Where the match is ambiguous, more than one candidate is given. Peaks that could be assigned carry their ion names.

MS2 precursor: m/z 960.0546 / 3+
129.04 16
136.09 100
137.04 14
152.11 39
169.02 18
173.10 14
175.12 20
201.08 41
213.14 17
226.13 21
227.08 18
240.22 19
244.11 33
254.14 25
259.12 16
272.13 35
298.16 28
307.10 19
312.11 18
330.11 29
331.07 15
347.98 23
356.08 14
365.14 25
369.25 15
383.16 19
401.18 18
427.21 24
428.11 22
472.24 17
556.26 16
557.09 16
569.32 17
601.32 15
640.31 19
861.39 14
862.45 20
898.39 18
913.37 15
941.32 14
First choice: no reliable match

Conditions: Organism(s): Mus musculus. The data come from Orbitrap Fusion Lumos. Low-resolution MS/MS; allow 0.5 m/z on fragment masses.